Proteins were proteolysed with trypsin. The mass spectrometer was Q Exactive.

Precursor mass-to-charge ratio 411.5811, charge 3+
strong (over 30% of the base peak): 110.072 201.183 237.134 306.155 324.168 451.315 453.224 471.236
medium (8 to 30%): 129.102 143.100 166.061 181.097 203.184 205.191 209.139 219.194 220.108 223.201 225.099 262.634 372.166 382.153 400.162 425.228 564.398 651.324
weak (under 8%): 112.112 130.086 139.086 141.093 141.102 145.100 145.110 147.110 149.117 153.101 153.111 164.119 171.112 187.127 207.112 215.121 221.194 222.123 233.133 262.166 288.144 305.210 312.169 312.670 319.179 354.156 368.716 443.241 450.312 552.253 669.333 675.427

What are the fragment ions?
451.32 -> y1 +K[iTRAQ8plex]; 564.40 -> y2 +L; 237.13 -> b2 +VH; 324.17 -> b3 +S; 471.24 -> b4 +F; 669.33 -> b6 +PT; 306.16 -> b3-18; 453.22 -> b4-18; 651.32 -> b6-18; 209.14 -> a2; 443.24 -> a4; 225.10 -> int HS; 354.16 -> int HSF-18; 372.17 -> int HSF; 110.07 -> imm. H; 305.21 -> tag ion

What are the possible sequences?
1. VHSFPTLK[iTRAQ8plex]: 0.98

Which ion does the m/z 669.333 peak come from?
Ion: b6. m/z: 669.333. Corresponds to the first 6 residues (VHSFPT), charge 1+.

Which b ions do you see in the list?
b2, b3, b4 and b6.

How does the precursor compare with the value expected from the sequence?
The error is -1.4 ppm relative to the theoretical m/z of 411.5817.